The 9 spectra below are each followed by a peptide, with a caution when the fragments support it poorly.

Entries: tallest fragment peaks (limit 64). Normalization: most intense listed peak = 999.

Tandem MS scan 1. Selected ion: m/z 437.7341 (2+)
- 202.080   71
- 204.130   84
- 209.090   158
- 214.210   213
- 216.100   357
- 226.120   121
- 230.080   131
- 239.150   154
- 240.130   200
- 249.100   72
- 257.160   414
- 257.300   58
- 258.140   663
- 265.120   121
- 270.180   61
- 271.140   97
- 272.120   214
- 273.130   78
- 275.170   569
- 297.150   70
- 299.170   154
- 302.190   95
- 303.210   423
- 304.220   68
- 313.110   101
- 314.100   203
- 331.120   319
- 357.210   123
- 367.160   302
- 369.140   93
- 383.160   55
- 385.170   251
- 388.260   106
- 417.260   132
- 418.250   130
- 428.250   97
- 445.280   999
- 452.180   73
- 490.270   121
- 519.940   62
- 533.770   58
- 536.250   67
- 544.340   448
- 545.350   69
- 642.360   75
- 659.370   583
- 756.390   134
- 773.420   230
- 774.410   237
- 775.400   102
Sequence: TNDVGIQK
Confidence: 99%
Marked peaks: 216.10 [b2]; 257.16 [y2-H2O]; 258.14 [y2-NH3]; 270.18 [internal VGI]; 275.17 [y2]; 299.17 [internal GIQ]; 313.11 [b3-H2O]; 314.10 [b3-NH3]; 331.12 [b3]; 388.26 [y3]; 428.25 [y4-NH3]; 445.28 [y4]; 544.34 [y5]; 659.37 [y6]; 756.39 [y7-NH3]; 773.42 [y7]

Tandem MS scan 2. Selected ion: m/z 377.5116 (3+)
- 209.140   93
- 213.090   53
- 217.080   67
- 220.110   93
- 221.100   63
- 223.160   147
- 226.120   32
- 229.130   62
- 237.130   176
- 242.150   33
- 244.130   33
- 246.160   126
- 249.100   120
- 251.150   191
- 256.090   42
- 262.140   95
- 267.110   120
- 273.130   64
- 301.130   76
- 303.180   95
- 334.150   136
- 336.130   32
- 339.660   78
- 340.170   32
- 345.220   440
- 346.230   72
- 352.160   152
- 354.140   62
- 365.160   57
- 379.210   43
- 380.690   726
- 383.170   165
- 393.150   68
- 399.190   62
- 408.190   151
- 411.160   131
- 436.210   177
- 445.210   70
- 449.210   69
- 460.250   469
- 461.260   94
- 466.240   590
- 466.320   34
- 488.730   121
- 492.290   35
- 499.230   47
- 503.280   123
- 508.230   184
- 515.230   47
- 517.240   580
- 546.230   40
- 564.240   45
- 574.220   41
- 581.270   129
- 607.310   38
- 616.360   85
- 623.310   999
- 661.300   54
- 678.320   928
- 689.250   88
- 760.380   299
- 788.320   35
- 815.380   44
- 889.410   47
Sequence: TDVHPDYGAR
Confidence: 99%
Marked peaks: 217.08 [b2]; 229.13 [y2-NH3]; 246.16 [y2]; 303.18 [y3]; 339.66 [y6++]; 352.16 [internal DVH]; 399.19 [y7-H2O++]; 408.19 [y7++]; 449.21 [y4-NH3]; 466.24 [y4]; 564.24 [y5-NH3]; 581.27 [y5]; 661.30 [y6-NH3]; 678.32 [y6]; 815.38 [y7]

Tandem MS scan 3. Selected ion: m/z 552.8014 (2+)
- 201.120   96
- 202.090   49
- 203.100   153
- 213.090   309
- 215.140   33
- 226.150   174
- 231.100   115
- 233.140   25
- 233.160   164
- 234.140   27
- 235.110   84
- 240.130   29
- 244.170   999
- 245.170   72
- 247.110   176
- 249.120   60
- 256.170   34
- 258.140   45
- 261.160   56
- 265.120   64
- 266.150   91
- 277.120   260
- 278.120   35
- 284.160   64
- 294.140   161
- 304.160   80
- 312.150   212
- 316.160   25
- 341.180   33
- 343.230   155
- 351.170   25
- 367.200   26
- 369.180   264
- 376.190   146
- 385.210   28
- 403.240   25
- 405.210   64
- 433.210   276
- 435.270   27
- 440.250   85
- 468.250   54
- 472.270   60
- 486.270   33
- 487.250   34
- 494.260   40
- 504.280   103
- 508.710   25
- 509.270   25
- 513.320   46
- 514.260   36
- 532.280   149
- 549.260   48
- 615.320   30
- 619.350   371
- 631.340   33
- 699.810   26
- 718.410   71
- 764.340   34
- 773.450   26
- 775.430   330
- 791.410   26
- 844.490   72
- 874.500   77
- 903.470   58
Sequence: ETVGVFEVPK
Confidence: 99%
Marked peaks: 203.10 [a2]; 213.09 [b2-H2O]; 231.10 [b2]; 244.17 [y2]; 312.15 [b3-H2O]; 343.23 [y3]; 369.18 [b4-H2O]; 468.25 [b5-H2O]; 472.27 [y4]; 615.32 [b6-H2O]; 619.35 [y5]; 718.41 [y6]; 775.43 [y7]; 874.50 [y8]

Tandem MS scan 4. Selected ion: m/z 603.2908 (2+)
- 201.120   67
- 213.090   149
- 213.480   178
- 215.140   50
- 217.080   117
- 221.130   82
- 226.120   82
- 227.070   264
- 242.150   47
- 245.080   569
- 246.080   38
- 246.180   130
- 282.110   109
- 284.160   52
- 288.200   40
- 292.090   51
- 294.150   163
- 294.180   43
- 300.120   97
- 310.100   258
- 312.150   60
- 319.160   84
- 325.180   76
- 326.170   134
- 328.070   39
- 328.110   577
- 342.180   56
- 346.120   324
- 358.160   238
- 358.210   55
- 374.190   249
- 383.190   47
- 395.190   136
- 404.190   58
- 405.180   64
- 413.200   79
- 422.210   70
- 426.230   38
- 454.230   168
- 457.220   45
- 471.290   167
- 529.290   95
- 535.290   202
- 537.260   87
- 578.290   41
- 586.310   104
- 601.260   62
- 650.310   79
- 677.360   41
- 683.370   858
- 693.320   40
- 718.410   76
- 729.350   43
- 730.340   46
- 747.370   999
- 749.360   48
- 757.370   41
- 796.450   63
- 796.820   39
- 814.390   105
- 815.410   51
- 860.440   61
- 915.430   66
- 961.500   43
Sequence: EDTLPDLQM[+15.9949]K
Confidence: 99%
Marked peaks: 215.14 [internal TL]; 217.08 [a2]; 227.07 [b2-H2O]; 242.15 [internal LQ]; 245.08 [b2]; 294.15 [y2]; 326.17 [internal LPD]; 328.11 [b3-H2O]; 346.12 [b3]; 358.21 [y3-CH4SO]; 374.19 [y6++]; 405.18 [y3-NH3]; 422.21 [y3]; 454.23 [internal PDLQ]; 471.29 [y4-CH4SO]; 535.29 [y4]; 601.26 [internal PDLQM[+15.9949]]; 650.31 [y5]; 683.37 [y6-CH4SO]; 729.35 [y6-H2O]; 730.34 [y6-NH3]; 747.37 [y6]; 796.45 [y7-CH4SO]; 860.44 [y7]; 961.50 [y8]

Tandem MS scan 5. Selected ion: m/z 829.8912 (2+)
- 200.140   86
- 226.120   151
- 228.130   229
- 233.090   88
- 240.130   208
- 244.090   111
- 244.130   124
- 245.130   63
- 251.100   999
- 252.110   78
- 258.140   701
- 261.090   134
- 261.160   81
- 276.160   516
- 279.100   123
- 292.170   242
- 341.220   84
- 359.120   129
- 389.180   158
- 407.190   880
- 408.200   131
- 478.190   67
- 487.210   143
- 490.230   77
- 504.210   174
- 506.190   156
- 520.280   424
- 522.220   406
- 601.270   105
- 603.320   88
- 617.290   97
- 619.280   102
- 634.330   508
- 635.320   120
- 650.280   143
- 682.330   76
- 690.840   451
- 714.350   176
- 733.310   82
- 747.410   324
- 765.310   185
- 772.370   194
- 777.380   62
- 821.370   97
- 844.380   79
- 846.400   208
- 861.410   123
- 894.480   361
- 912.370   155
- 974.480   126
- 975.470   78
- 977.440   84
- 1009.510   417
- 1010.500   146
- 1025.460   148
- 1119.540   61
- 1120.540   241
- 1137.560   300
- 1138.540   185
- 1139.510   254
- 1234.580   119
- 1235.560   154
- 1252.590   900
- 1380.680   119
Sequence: DYKDQDFLNLMEK
Confidence: 99%
Marked peaks: 244.13 [internal KD]; 251.10 [a2]; 258.14 [y2-H2O]; 261.09 [b2-H2O]; 261.16 [internal FL]; 276.16 [y2]; 279.10 [b2]; 341.22 [internal LNL]; 359.12 [internal DQD]; 389.18 [b3-H2O]; 407.19 [b3]; 490.23 [internal DFLN]; 504.21 [b4-H2O]; 506.19 [internal DQDF]; 520.28 [y4]; 522.22 [b4]; 617.29 [y5-NH3]; 634.33 [y5]; 650.28 [b5]; 682.33 [y11-NH3++]; 690.84 [y11++]; 747.41 [y6]; 765.31 [b6]; 772.37 [y12++]; 821.37 [parent-NH3++]; 894.48 [y7]; 912.37 [b7]; 1009.51 [y8]; 1025.46 [b8]; 1119.54 [y9-H2O]; 1120.54 [y9-NH3]; 1137.56 [y9]; 1139.51 [b9]; 1234.58 [b10-H2O]; 1235.56 [b10-NH3]; 1252.59 [b10]; 1380.68 [y11]

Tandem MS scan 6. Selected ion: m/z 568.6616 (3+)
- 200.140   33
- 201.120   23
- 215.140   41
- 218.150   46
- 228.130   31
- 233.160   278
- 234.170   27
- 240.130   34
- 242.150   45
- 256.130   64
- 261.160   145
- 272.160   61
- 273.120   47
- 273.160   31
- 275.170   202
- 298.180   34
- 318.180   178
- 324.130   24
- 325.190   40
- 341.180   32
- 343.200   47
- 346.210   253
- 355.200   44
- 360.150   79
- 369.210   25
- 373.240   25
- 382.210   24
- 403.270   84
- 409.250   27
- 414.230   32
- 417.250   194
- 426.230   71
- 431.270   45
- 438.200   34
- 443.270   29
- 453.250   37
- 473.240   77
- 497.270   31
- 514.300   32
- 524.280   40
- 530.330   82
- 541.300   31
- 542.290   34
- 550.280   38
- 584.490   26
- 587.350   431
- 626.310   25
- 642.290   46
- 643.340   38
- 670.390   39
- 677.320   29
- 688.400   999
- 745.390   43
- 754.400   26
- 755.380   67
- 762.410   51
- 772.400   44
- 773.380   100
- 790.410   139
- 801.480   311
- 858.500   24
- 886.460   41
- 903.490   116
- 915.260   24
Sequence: LFGISTGNIITGLAAGAK
Confidence: 99%
Marked peaks: 200.14 [y2-H2O]; 201.12 [y2-NH3]; 215.14 [internal IT]; 218.15 [y2]; 242.15 [internal GLA]; 261.16 [b2]; 272.16 [internal ITG]; 273.12 [internal TGN]; 275.17 [y3]; 318.18 [b3]; 343.20 [internal TGLA]; 346.21 [y4]; 360.15 [internal STGN]; 403.27 [a4]; 417.25 [y5]; 431.27 [b4]; 530.33 [y6]; 587.35 [y7]; 670.39 [y8-H2O]; 688.40 [y8]; 762.41 [a8]; 772.40 [b8-H2O]; 773.38 [b8-NH3]; 790.41 [b8]; 801.48 [y9]; 886.46 [b9-NH3]; 903.49 [b9]

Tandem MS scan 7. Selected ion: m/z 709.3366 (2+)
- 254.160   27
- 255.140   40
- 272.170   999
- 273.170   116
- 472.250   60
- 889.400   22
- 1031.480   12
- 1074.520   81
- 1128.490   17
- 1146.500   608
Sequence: AGESGSADTVRDPR
Confidence: 60%
Marked peaks: 254.16 [y2-H2O]; 272.17 [y2]; 472.25 [internal DTVR]; 1031.48 [b11]; 1128.49 [b12-H2O]; 1146.50 [b12]

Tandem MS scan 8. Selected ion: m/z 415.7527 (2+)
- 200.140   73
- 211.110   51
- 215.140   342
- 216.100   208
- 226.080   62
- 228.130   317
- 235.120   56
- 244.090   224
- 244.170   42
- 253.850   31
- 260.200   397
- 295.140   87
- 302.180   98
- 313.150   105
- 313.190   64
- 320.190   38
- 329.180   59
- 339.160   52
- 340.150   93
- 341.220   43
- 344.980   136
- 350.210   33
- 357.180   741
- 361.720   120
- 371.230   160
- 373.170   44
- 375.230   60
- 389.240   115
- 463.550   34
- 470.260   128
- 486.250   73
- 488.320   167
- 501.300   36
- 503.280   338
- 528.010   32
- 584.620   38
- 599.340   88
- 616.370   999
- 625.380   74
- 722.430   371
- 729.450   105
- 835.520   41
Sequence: TLLNELK
Confidence: 99%
Marked peaks: 215.14 [b2]; 260.20 [y2]; 341.22 [internal LLN]; 357.18 [internal LNE]; 371.23 [y3-H2O]; 389.24 [y3]; 470.26 [internal LLNE]; 486.25 [y4-NH3]; 503.28 [y4]; 599.34 [y5-NH3]; 616.37 [y5]; 729.45 [y6]

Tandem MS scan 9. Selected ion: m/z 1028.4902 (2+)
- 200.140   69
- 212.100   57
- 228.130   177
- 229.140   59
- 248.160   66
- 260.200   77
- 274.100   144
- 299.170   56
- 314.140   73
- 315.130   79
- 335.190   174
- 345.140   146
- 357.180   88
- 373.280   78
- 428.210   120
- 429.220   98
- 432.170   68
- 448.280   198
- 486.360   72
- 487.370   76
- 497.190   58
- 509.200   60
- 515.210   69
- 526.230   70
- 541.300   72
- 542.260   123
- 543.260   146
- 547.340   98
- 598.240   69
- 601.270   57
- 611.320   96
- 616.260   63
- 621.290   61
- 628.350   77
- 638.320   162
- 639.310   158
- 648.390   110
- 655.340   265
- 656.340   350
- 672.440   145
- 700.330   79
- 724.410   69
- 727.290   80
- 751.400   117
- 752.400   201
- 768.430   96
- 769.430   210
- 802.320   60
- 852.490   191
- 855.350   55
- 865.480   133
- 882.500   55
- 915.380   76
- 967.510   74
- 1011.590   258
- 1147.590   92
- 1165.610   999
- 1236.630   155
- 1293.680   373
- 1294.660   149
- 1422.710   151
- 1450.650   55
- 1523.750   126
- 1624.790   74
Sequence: ASADSTTEGAPTDGFTVLSTK
Confidence: 99%
Marked peaks: 212.10 [b3-H2O]; 248.16 [y2]; 335.19 [y3]; 345.14 [b4]; 432.17 [b5]; 448.28 [y4]; 515.21 [b6-H2O]; 547.34 [y5]; 616.26 [b7-H2O]; 638.32 [y13-H2O++]; 648.39 [y6]; 802.32 [b9-H2O]; 852.49 [y8]; 967.51 [y9]; 1147.59 [y11-H2O]; 1165.61 [y11]; 1236.63 [y12]; 1293.68 [y13]; 1422.71 [y14]; 1523.75 [y15]; 1624.79 [y16]

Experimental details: The biological material was derived from Rattus norvegicus. Proteins were proteolysed with trypsin. Which instrument? Q Exactive HF-X.